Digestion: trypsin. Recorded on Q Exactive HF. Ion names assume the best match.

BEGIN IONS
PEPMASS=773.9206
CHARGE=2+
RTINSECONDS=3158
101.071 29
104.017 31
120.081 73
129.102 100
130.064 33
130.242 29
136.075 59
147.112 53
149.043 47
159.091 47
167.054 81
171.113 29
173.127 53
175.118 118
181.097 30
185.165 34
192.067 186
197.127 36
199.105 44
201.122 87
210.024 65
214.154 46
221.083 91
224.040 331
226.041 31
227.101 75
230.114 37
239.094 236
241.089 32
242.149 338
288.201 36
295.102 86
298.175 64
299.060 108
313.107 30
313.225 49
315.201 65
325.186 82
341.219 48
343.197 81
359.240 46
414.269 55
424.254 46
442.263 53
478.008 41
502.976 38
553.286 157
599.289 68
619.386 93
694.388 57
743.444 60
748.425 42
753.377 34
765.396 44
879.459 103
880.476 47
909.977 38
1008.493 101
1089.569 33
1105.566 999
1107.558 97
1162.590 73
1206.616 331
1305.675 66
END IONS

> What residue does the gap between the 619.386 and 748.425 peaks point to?
With a residue mass of 129.043, glutamate (E) matches the gap of 129.039.

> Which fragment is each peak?
ion	m/z
y1	175.118
y2	288.201
y3	359.240
y5	619.386
y6	748.425
y7	879.459
y8	1008.493
y9	1105.566
y9^2	553.286
y10	1206.616
y11	1305.675
b3	242.149
b4	341.219
b5	442.263
b5-H2O	424.254
a2	101.071
a3	214.154
a5	414.269
parent-NH3^2	765.396
int GI	171.113
int VT-CO	173.127
int TP-H2O	181.097
int TP	199.105
int VT	201.122
int PE	227.101
int VTP	298.175
Imm-F	120.081

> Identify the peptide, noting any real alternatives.
AGIVTPEMEFIAIR (confidence 99%)

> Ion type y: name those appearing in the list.
y1, y2, y3, y5, y6, y7, y8, y9, y10 and y11.

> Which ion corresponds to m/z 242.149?
The ion b3 gives the peak at m/z 242.149; it corresponds to the first 3 residues (AGI), charge 1+.

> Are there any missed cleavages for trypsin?
None were missed.